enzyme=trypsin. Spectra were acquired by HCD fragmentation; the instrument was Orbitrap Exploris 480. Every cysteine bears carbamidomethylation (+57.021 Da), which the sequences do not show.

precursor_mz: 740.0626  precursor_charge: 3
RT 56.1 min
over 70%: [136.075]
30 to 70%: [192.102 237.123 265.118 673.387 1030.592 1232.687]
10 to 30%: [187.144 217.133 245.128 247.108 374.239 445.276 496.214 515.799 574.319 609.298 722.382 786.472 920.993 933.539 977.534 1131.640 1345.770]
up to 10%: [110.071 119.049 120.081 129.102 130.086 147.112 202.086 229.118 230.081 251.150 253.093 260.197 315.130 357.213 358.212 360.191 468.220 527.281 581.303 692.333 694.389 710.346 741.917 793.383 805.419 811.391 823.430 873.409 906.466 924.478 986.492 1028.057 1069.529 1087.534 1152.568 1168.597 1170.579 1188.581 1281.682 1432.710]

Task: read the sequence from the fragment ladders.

The neutral mass is 2217.166 Da for the 3+ precursor at m/z 740.0626.

y ladder, starting at 19.018 for water plus a proton, read from the C-terminus:
y1 147.112: +128.094 = K
y2 260.197: +113.085 = L/I
y3 374.239: +114.042 = N
y4 445.276: +71.037 = A
y5 574.319: +129.043 = E
y6 673.387: +99.068 = V
y7 786.472: +113.085 = L/I
y8 933.539: +147.067 = F
y9 1030.592: +97.053 = P
y10 1131.640: +101.048 = T
y11 1232.687: +101.047 = T
y12 1345.770: +113.083 = L/I
The gap from the last y ion to the whole peptide (MH+) is 872.40, which corresponds to unidentified residues

The b ladder begins at 1.007 (a proton) and is read from the N-terminus:
b2 265.118: +264.111 = perhaps T + Y (order unknown)
b? 873.409: +608.291 = unidentified residues
b? 986.492: +113.083 = L/I
b? 1087.534: +101.042 = T
b? 1188.581: +101.047 = T
b? 1432.710: +244.129 = perhaps F + P, or L/I + M (order unknown)

Result: [gap 264.111][gap 608.291]LTTPFLVEANLK, incomplete where a mass is shown. Each L may be isoleucine.

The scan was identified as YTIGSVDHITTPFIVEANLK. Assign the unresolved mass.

264.111 = YT (calculated 264.111)
608.291 = IGSVDH (calculated 608.292)
Calculated mass 2217.168 Da; observed 2217.166 Da.

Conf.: high, 99%
Marked peaks:
| m/z | ion |
|---|---|
| 110.071 | immonium H |
| 120.081 | immonium F |
| 129.102 | y1-H2O+ |
| 130.086 | y1-NH3+ |
| 136.075 | immonium Y |
| 147.112 | y1+ |
| 217.133 | PF-CO internal |
| 229.118 | VE internal |
| 237.123 | a2+ |
| 245.128 | PF internal |
| 247.108 | b2-H2O+ |
| 251.150 | HI internal |
| 253.093 | DH internal |
| 260.197 | y2+ |
| 265.118 | b2+ |
| 315.130 | EAN internal |
| 357.213 | y3-NH3+ |
| 358.212 | PFI internal |
| 360.191 | b3-H2O+ |
| 374.239 | y3+ |
| 445.276 | y4+ |
| 515.799 | y9++ |
| 574.319 | y5+ |
| 673.387 | y6+ |
| 741.917 | y13++ |
| 786.472 | y7+ |
| 873.409 | b8+ |
| 920.993 | y17++ |
| 933.539 | y8+ |
| 977.534 | y18++ |
| 986.492 | b9+ |
| 1028.057 | y19++ |
| 1030.592 | y9+ |
| 1069.529 | b10-H2O+ |
| 1087.534 | b10+ |
| 1131.640 | y10+ |
| 1170.579 | b11-H2O+ |
| 1188.581 | b11+ |
| 1232.687 | y11+ |
| 1345.770 | y12+ |
| 1432.710 | b13+ |